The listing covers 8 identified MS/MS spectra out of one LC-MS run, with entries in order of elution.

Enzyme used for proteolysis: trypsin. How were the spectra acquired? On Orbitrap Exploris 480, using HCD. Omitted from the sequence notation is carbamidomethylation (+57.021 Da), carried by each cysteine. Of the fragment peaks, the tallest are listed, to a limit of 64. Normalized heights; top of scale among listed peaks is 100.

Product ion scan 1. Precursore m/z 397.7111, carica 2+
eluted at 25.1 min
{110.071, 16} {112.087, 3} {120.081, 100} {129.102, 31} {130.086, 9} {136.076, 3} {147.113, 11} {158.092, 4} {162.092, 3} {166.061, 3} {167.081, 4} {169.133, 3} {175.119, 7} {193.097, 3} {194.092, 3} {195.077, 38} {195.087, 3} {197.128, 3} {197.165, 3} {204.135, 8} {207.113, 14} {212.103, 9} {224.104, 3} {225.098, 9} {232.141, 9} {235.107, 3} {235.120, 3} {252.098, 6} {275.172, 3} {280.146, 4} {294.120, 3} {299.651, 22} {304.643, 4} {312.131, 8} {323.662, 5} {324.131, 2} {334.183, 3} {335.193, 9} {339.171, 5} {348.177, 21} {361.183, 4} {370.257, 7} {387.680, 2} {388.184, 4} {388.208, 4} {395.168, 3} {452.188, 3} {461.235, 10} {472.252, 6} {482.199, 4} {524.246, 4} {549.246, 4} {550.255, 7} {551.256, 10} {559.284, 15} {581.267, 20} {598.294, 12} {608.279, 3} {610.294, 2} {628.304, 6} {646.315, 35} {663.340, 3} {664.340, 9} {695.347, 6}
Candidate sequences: {"VPHGEAGK": 0.99}
PTMs: none | Formula: C34H55N11O11 | Calculated mass: 793.4083 Da | Bond coverage: 6 of 7 | Residues the ladder does not order: G4-E5
Peak assignments:
{110.071, 16}(imm H) {112.087, 3}(unknown) {120.081, 100}(unknown) {129.102, 31}(y1-H2O) {130.086, 9}(y1-NH3) {136.076, 3}(unknown) {147.113, 11}(y1) {158.092, 4}(unknown) {162.092, 3}(unknown) {166.061, 3}(unknown) {167.081, 4}(unknown) {169.133, 3}(a2) {175.119, 7}(unknown) {193.097, 3}(unknown) {194.092, 3}(unknown) {195.077, 38}(unknown) {195.087, 3}(unknown) {197.128, 3}(b2) {197.165, 3}(unknown) {204.135, 8}(y2) {207.113, 14}(unknown) {212.103, 9}(unknown) {224.104, 3}(unknown) {225.098, 9}(unknown) {232.141, 9}(unknown) {235.107, 3}(unknown) {235.120, 3}(unknown) {252.098, 6}(unknown) {275.172, 3}(y3) {280.146, 4}(unknown) {294.120, 3}(unknown) {299.651, 22}(y6++) {304.643, 4}(unknown) {312.131, 8}(unknown) {323.662, 5}(unknown) {324.131, 2}(int(HGE)) {334.183, 3}(unknown) {335.193, 9}(unknown) {339.171, 5}(y7-H2O++) {348.177, 21}(y7++) {361.183, 4}(unknown) {370.257, 7}(unknown) {387.680, 2}(unknown) {388.184, 4}(unknown) {388.208, 4}(unknown) {395.168, 3}(int(HGEA)) {452.188, 3}(unknown) {461.235, 10}(y5) {472.252, 6}(unknown) {482.199, 4}(unknown) {524.246, 4}(unknown) {549.246, 4}(unknown) {550.255, 7}(unknown) {551.256, 10}(unknown) {559.284, 15}(unknown) {581.267, 20}(y6-NH3) {598.294, 12}(y6) {608.279, 3}(unknown) {610.294, 2}(unknown) {628.304, 6}(unknown) {646.315, 35}(unknown) {663.340, 3}(unknown) {664.340, 9}(unknown) {695.347, 6}(y7)

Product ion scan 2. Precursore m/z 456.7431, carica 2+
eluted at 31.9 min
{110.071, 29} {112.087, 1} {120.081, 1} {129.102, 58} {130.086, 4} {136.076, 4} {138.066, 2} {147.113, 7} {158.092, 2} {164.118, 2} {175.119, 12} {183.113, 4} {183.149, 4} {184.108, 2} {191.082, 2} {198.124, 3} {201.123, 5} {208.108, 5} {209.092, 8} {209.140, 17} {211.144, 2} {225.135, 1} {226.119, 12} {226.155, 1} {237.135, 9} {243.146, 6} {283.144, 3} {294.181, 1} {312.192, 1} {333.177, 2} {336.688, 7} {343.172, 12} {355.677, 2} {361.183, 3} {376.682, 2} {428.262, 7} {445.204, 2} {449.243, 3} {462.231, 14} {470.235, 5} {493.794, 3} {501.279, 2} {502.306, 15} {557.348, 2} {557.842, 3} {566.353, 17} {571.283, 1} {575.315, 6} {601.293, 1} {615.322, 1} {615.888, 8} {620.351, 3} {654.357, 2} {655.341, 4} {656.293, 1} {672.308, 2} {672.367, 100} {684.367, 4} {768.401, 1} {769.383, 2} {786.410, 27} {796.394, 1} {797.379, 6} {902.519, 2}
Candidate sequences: {"EVTIHGEK": 0.90}
PTMs: none | Formula: C39H65N11O14 | Calculated mass: 911.4712 Da | Bond coverage: 4 of 7 | Residues the ladder does not order: E1-V2, T3-I4, G6-E7
Peak assignments:
{110.071, 29}(imm H) {112.087, 1}(unknown) {120.081, 1}(unknown) {129.102, 58}(y1-H2O) {130.086, 4}(y1-NH3) {136.076, 4}(unknown) {138.066, 2}(unknown) {147.113, 7}(y1) {158.092, 2}(unknown) {164.118, 2}(unknown) {175.119, 12}(unknown) {183.113, 4}(unknown) {183.149, 4}(unknown) {184.108, 2}(unknown) {191.082, 2}(unknown) {198.124, 3}(unknown) {201.123, 5}(a2) {208.108, 5}(unknown) {209.092, 8}(unknown) {209.140, 17}(unknown) {211.144, 2}(unknown) {225.135, 1}(unknown) {226.119, 12}(unknown) {226.155, 1}(unknown) {237.135, 9}(unknown) {243.146, 6}(unknown) {283.144, 3}(unknown) {294.181, 1}(unknown) {312.192, 1}(unknown) {333.177, 2}(y3) {336.688, 7}(unknown) {343.172, 12}(unknown) {355.677, 2}(unknown) {361.183, 3}(unknown) {376.682, 2}(unknown) {428.262, 7}(unknown) {445.204, 2}(unknown) {449.243, 3}(unknown) {462.231, 14}(unknown) {470.235, 5}(y4) {493.794, 3}(unknown) {501.279, 2}(unknown) {502.306, 15}(unknown) {557.348, 2}(unknown) {557.842, 3}(unknown) {566.353, 17}(unknown) {571.283, 1}(unknown) {575.315, 6}(unknown) {601.293, 1}(unknown) {615.322, 1}(unknown) {615.888, 8}(unknown) {620.351, 3}(unknown) {654.357, 2}(unknown) {655.341, 4}(unknown) {656.293, 1}(unknown) {672.308, 2}(unknown) {672.367, 100}(unknown) {684.367, 4}(y6) {768.401, 1}(unknown) {769.383, 2}(unknown) {786.410, 27}(unknown) {796.394, 1}(unknown) {797.379, 6}(unknown) {902.519, 2}(unknown)

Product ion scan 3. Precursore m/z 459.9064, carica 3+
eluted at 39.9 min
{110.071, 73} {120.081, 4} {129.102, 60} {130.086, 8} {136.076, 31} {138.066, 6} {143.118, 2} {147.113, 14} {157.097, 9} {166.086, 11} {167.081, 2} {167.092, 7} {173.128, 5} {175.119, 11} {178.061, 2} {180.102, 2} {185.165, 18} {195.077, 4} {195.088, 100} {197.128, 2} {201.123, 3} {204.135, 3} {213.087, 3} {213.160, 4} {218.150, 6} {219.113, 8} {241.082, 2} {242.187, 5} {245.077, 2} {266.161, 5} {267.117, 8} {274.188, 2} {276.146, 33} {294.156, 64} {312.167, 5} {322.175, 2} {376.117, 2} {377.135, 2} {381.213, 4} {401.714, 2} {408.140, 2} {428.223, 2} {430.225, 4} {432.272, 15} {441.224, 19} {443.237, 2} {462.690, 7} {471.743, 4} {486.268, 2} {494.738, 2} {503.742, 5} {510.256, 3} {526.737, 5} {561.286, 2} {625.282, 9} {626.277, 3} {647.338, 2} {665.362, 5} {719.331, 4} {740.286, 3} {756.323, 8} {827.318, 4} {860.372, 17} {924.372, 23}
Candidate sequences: {"IVLKPSSSEM(ox)DR": 0.90}
PTMs: oxidation on M10 | Formula: C57H100N16O21S | Calculated mass: 1376.6970 Da | Bond coverage: 6 of 11 | Residues the ladder does not order: I1-V2, S7-D11
Peak assignments:
{110.071, 73}(unknown) {120.081, 4}(unknown) {129.102, 60}(unknown) {130.086, 8}(unknown) {136.076, 31}(unknown) {138.066, 6}(unknown) {143.118, 2}(unknown) {147.113, 14}(unknown) {157.097, 9}(unknown) {166.086, 11}(unknown) {167.081, 2}(unknown) {167.092, 7}(unknown) {173.128, 5}(unknown) {175.119, 11}(y1) {178.061, 2}(unknown) {180.102, 2}(unknown) {185.165, 18}(a2) {195.077, 4}(unknown) {195.088, 100}(unknown) {197.128, 2}(unknown) {201.123, 3}(unknown) {204.135, 3}(unknown) {213.087, 3}(unknown) {213.160, 4}(b2) {218.150, 6}(unknown) {219.113, 8}(unknown) {241.082, 2}(unknown) {242.187, 5}(unknown) {245.077, 2}(unknown) {266.161, 5}(unknown) {267.117, 8}(unknown) {274.188, 2}(unknown) {276.146, 33}(unknown) {294.156, 64}(unknown) {312.167, 5}(unknown) {322.175, 2}(unknown) {376.117, 2}(unknown) {377.135, 2}(unknown) {381.213, 4}(unknown) {401.714, 2}(unknown) {408.140, 2}(unknown) {428.223, 2}(unknown) {430.225, 4}(unknown) {432.272, 15}(unknown) {441.224, 19}(unknown) {443.237, 2}(unknown) {462.690, 7}(y8++) {471.743, 4}(unknown) {486.268, 2}(unknown) {494.738, 2}(y9-CH4SO++) {503.742, 5}(unknown) {510.256, 3}(unknown) {526.737, 5}(y9++) {561.286, 2}(unknown) {625.282, 9}(unknown) {626.277, 3}(unknown) {647.338, 2}(unknown) {665.362, 5}(unknown) {719.331, 4}(unknown) {740.286, 3}(y6) {756.323, 8}(unknown) {827.318, 4}(y7) {860.372, 17}(y8-CH4SO) {924.372, 23}(y8)

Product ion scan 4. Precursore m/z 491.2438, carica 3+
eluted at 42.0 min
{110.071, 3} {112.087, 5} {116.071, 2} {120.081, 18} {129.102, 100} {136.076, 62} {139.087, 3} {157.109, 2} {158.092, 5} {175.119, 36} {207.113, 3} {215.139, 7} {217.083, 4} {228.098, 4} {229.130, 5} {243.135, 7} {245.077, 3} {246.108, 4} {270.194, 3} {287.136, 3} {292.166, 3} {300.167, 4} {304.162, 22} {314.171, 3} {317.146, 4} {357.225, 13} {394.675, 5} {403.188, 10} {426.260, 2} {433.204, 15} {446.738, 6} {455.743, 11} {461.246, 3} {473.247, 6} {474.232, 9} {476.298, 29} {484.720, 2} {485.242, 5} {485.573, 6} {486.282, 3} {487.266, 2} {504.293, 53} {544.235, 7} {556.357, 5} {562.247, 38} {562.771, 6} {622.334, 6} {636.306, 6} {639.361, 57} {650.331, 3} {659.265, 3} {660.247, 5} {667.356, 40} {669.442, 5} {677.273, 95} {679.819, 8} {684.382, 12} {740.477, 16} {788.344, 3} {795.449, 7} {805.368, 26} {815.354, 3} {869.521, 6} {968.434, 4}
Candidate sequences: {"RLSFYKDEEER": 0.99}
PTMs: none | Formula: C64H98N18O22 | Calculated mass: 1470.7103 Da | Bond coverage: 9 of 10 | Residues the ladder does not order: R1-L2
Peak assignments:
{110.071, 3}(unknown) {112.087, 5}(imm R-NH3) {116.071, 2}(unknown) {120.081, 18}(imm F) {129.102, 100}(unknown) {136.076, 62}(imm Y) {139.087, 3}(unknown) {157.109, 2}(y1-H2O) {158.092, 5}(y1-NH3) {175.119, 36}(y1) {207.113, 3}(unknown) {215.139, 7}(unknown) {217.083, 4}(int(DE-CO)) {228.098, 4}(unknown) {229.130, 5}(unknown) {243.135, 7}(unknown) {245.077, 3}(int(DE)) {246.108, 4}(unknown) {270.194, 3}(b2) {287.136, 3}(y2-NH3) {292.166, 3}(int(YK)) {300.167, 4}(unknown) {304.162, 22}(y2) {314.171, 3}(unknown) {317.146, 4}(unknown) {357.225, 13}(b3) {394.675, 5}(y6-NH3++) {403.188, 10}(y6++) {426.260, 2}(unknown) {433.204, 15}(y3) {446.738, 6}(b7-H2O++) {455.743, 11}(b7++) {461.246, 3}(unknown) {473.247, 6}(unknown) {474.232, 9}(unknown) {476.298, 29}(a4) {484.720, 2}(y7++) {485.242, 5}(precursor-H2O+++) {485.573, 6}(precursor-NH3+++) {486.282, 3}(b4-H2O) {487.266, 2}(b4-NH3) {504.293, 53}(b4) {544.235, 7}(y4-H2O) {556.357, 5}(unknown) {562.247, 38}(y4) {562.771, 6}(unknown) {622.334, 6}(unknown) {636.306, 6}(unknown) {639.361, 57}(a5) {650.331, 3}(b5-NH3) {659.265, 3}(y5-H2O) {660.247, 5}(y5-NH3) {667.356, 40}(b5) {669.442, 5}(unknown) {677.273, 95}(y5) {679.819, 8}(unknown) {684.382, 12}(unknown) {740.477, 16}(unknown) {788.344, 3}(y6-NH3) {795.449, 7}(b6) {805.368, 26}(y6) {815.354, 3}(unknown) {869.521, 6}(unknown) {968.434, 4}(y7)
Likely interfering peptide: IEAIVRPGK (2+, m/z 491.81): b2 243.135, b3 314.171, y5 556.357, y6 669.442, y7 740.477, y8 869.521

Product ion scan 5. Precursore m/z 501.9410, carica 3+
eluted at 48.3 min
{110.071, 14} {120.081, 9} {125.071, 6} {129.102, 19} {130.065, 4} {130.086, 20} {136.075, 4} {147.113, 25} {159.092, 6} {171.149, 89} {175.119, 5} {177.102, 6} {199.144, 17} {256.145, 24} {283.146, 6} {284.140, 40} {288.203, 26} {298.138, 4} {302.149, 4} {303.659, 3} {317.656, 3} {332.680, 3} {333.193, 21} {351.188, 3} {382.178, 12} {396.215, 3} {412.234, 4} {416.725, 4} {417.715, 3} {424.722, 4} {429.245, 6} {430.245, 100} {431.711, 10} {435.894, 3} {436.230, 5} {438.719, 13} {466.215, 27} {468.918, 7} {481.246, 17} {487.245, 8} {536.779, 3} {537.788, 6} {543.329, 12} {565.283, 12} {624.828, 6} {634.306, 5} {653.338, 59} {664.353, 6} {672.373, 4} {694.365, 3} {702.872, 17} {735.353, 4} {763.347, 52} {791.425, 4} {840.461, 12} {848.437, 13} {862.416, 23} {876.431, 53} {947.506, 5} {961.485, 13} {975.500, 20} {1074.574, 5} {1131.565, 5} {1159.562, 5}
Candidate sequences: {"VVGHRDPAEIPWK": 0.99}
PTMs: none | Formula: C69H106N20O18 | Calculated mass: 1502.7994 Da | Bond coverage: 9 of 12 | Residues the ladder does not order: H4-D6, P7-A8
Peak assignments:
{110.071, 14}(imm H) {120.081, 9}(unknown) {125.071, 6}(unknown) {129.102, 19}(y1-H2O) {130.065, 4}(unknown) {130.086, 20}(y1-NH3) {136.075, 4}(unknown) {147.113, 25}(y1) {159.092, 6}(imm W) {171.149, 89}(a2) {175.119, 5}(unknown) {177.102, 6}(unknown) {199.144, 17}(b2) {256.145, 24}(int(PW-CO)) {283.146, 6}(unknown) {284.140, 40}(int(PW)) {288.203, 26}(unknown) {298.138, 4}(int(PAE)) {302.149, 4}(unknown) {303.659, 3}(unknown) {317.656, 3}(unknown) {332.680, 3}(b6++) {333.193, 21}(y2) {351.188, 3}(int(GHR)) {382.178, 12}(unknown) {396.215, 3}(unknown) {412.234, 4}(y3-H2O) {416.725, 4}(b8++) {417.715, 3}(unknown) {424.722, 4}(unknown) {429.245, 6}(unknown) {430.245, 100}(y3) {431.711, 10}(unknown) {435.894, 3}(y11+++) {436.230, 5}(y11+++ 13C) {438.719, 13}(unknown) {466.215, 27}(int(GHRD)) {468.918, 7}(y12+++) {481.246, 17}(b9++) {487.245, 8}(unknown) {536.779, 3}(unknown) {537.788, 6}(b10++) {543.329, 12}(y4) {565.283, 12}(unknown) {624.828, 6}(y10++) {634.306, 5}(unknown) {653.338, 59}(y11++) {664.353, 6}(b6) {672.373, 4}(y5) {694.365, 3}(y12-NH3++) {702.872, 17}(y12++) {735.353, 4}(unknown) {763.347, 52}(unknown) {791.425, 4}(unknown) {840.461, 12}(y7) {848.437, 13}(unknown) {862.416, 23}(unknown) {876.431, 53}(unknown) {947.506, 5}(unknown) {961.485, 13}(b9) {975.500, 20}(unknown) {1074.574, 5}(b10) {1131.565, 5}(unknown) {1159.562, 5}(unknown)

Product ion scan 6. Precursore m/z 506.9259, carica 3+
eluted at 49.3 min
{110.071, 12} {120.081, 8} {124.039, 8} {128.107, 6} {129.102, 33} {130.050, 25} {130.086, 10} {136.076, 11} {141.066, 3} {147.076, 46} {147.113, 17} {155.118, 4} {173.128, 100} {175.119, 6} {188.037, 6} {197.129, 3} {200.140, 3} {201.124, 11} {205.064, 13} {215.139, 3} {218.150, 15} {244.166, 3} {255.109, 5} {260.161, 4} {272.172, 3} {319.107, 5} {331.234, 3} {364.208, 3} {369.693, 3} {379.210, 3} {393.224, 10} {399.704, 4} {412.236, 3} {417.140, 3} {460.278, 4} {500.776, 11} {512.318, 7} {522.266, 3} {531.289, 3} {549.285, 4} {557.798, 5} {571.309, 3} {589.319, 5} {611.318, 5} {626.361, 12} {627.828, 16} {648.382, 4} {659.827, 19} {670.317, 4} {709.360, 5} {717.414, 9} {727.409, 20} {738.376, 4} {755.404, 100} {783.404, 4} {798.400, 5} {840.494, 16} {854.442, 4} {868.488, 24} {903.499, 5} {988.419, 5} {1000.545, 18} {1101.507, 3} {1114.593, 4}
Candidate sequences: {"TVGM(ox)NPWKEEIAK": 0.99}
PTMs: oxidation on M4 | Formula: C67H107N17O21S | Calculated mass: 1517.7548 Da | Bond coverage: 11 of 12 | Residues the ladder does not order: G3-M4
Peak assignments:
{110.071, 12}(unknown) {120.081, 8}(unknown) {124.039, 8}(unknown) {128.107, 6}(unknown) {129.102, 33}(y1-H2O) {130.050, 25}(unknown) {130.086, 10}(y1-NH3) {136.076, 11}(unknown) {141.066, 3}(unknown) {147.076, 46}(unknown) {147.113, 17}(y1) {155.118, 4}(unknown) {173.128, 100}(a2) {175.119, 6}(unknown) {188.037, 6}(unknown) {197.129, 3}(unknown) {200.140, 3}(y2-H2O) {201.124, 11}(b2) {205.064, 13}(unknown) {215.139, 3}(unknown) {218.150, 15}(y2) {244.166, 3}(unknown) {255.109, 5}(unknown) {260.161, 4}(unknown) {272.172, 3}(unknown) {319.107, 5}(int(GM(ox)N)) {331.234, 3}(y3) {364.208, 3}(unknown) {369.693, 3}(unknown) {379.210, 3}(unknown) {393.224, 10}(unknown) {399.704, 4}(unknown) {412.236, 3}(int(PWK)) {417.140, 3}(unknown) {460.278, 4}(y4) {500.776, 11}(y8++) {512.318, 7}(unknown) {522.266, 3}(unknown) {531.289, 3}(unknown) {549.285, 4}(y9-NH3++) {557.798, 5}(y9++) {571.309, 3}(y5-H2O) {589.319, 5}(y5) {611.318, 5}(unknown) {626.361, 12}(unknown) {627.828, 16}(y11-CH4SO++) {648.382, 4}(unknown) {659.827, 19}(y11++) {670.317, 4}(int(PWKEE)) {709.360, 5}(y12++) {717.414, 9}(y6) {727.409, 20}(unknown) {738.376, 4}(unknown) {755.404, 100}(unknown) {783.404, 4}(int(PWKEEI)) {798.400, 5}(unknown) {840.494, 16}(unknown) {854.442, 4}(unknown) {868.488, 24}(unknown) {903.499, 5}(y7) {988.419, 5}(unknown) {1000.545, 18}(y8) {1101.507, 3}(unknown) {1114.593, 4}(y9)

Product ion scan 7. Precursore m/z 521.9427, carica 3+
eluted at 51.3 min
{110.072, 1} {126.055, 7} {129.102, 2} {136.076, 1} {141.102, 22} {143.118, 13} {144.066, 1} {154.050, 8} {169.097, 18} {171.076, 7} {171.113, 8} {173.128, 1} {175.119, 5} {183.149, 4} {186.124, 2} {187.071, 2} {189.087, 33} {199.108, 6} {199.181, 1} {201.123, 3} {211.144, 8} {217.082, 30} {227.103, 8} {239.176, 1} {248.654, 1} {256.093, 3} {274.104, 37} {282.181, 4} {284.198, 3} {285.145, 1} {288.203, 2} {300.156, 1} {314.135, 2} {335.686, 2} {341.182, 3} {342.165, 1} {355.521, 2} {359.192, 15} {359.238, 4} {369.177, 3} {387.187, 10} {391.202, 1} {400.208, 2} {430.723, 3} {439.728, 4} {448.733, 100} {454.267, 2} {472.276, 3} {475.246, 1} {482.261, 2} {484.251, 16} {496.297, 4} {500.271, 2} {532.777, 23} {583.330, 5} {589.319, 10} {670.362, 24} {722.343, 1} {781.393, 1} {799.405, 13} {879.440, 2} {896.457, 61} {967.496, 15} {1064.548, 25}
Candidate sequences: {"SEGILPAPESSHALR": 0.99}
PTMs: none | Formula: C67H110N20O23 | Calculated mass: 1562.8053 Da | Bond coverage: 13 of 14 | Residues the ladder does not order: S1-E2
Peak assignments:
{110.072, 1}(imm H) {126.055, 7}(unknown) {129.102, 2}(unknown) {136.076, 1}(unknown) {141.102, 22}(int(PA-CO)) {143.118, 13}(int(GI-CO)) {144.066, 1}(unknown) {154.050, 8}(unknown) {169.097, 18}(int(PA)) {171.076, 7}(unknown) {171.113, 8}(int(GI)) {173.128, 1}(unknown) {175.119, 5}(y1) {183.149, 4}(int(LP-CO)) {186.124, 2}(unknown) {187.071, 2}(int(EG)) {189.087, 33}(a2) {199.108, 6}(int(PE-CO)) {199.181, 1}(unknown) {201.123, 3}(unknown) {211.144, 8}(int(LP)) {217.082, 30}(b2) {227.103, 8}(int(PE)) {239.176, 1}(unknown) {248.654, 1}(y4++) {256.093, 3}(b3-H2O) {274.104, 37}(b3) {282.181, 4}(int(LPA)) {284.198, 3}(int(GIL)) {285.145, 1}(unknown) {288.203, 2}(y2) {300.156, 1}(int(EGI)) {314.135, 2}(int(PES)) {335.686, 2}(y6++) {341.182, 3}(unknown) {342.165, 1}(unknown) {355.521, 2}(unknown) {359.192, 15}(a4) {359.238, 4}(y3) {369.177, 3}(b4-H2O) {387.187, 10}(b4) {391.202, 1}(y7-H2O++) {400.208, 2}(y7++) {430.723, 3}(unknown) {439.728, 4}(y8-H2O++) {448.733, 100}(y8++) {454.267, 2}(unknown) {472.276, 3}(a5) {475.246, 1}(y9-H2O++) {482.261, 2}(b5-H2O) {484.251, 16}(y9++) {496.297, 4}(y4) {500.271, 2}(b5) {532.777, 23}(y10++) {583.330, 5}(y5) {589.319, 10}(y11++) {670.362, 24}(y6) {722.343, 1}(unknown) {781.393, 1}(y7-H2O) {799.405, 13}(y7) {879.440, 2}(unknown) {896.457, 61}(y8) {967.496, 15}(y9) {1064.548, 25}(y10)

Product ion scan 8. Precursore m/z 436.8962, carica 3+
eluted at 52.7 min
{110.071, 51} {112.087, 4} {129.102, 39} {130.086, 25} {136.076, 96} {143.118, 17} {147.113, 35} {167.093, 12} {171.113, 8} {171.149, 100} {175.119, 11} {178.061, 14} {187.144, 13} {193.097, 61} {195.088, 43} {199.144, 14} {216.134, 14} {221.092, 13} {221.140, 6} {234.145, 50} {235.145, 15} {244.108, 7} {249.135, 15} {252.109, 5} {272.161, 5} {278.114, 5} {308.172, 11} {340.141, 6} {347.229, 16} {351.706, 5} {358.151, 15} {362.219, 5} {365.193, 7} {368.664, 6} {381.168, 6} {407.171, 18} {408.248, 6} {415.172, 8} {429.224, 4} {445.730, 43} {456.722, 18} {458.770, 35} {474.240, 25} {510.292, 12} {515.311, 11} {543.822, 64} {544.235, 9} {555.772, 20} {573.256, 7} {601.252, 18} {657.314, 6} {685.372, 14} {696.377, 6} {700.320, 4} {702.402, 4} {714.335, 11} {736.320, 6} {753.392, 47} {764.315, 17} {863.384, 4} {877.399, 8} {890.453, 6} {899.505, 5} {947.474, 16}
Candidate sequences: {"VVYGHGWYLSK": 0.99}
PTMs: none | Formula: C64H89N15O15 | Calculated mass: 1307.6663 Da | Bond coverage: 9 of 10 | Residues the ladder does not order: none
Peak assignments:
{110.071, 51}(imm H) {112.087, 4}(unknown) {129.102, 39}(y1-H2O) {130.086, 25}(y1-NH3) {136.076, 96}(imm Y) {143.118, 17}(unknown) {147.113, 35}(y1) {167.093, 12}(int(GH-CO)) {171.113, 8}(unknown) {171.149, 100}(a2) {175.119, 11}(unknown) {178.061, 14}(unknown) {187.144, 13}(unknown) {193.097, 61}(int(YG-CO)) {195.088, 43}(int(GH)) {199.144, 14}(b2) {216.134, 14}(y2-H2O) {221.092, 13}(int(YG)) {221.140, 6}(unknown) {234.145, 50}(y2) {235.145, 15}(unknown) {244.108, 7}(int(GW)) {249.135, 15}(unknown) {252.109, 5}(int(GHG)) {272.161, 5}(unknown) {278.114, 5}(unknown) {308.172, 11}(unknown) {340.141, 6}(unknown) {347.229, 16}(y3) {351.706, 5}(unknown) {358.151, 15}(int(YGH)) {362.219, 5}(unknown) {365.193, 7}(unknown) {368.664, 6}(unknown) {381.168, 6}(int(HGW)) {407.171, 18}(int(GWY)) {408.248, 6}(unknown) {415.172, 8}(int(YGHG)) {429.224, 4}(unknown) {445.730, 43}(y7++) {456.722, 18}(unknown) {458.770, 35}(unknown) {474.240, 25}(y8++) {510.292, 12}(y4) {515.311, 11}(unknown) {543.822, 64}(unknown) {544.235, 9}(unknown) {555.772, 20}(y9++) {573.256, 7}(unknown) {601.252, 18}(unknown) {657.314, 6}(unknown) {685.372, 14}(unknown) {696.377, 6}(y5) {700.320, 4}(unknown) {702.402, 4}(unknown) {714.335, 11}(unknown) {736.320, 6}(unknown) {753.392, 47}(y6) {764.315, 17}(unknown) {863.384, 4}(unknown) {877.399, 8}(unknown) {890.453, 6}(y7) {899.505, 5}(unknown) {947.474, 16}(y8)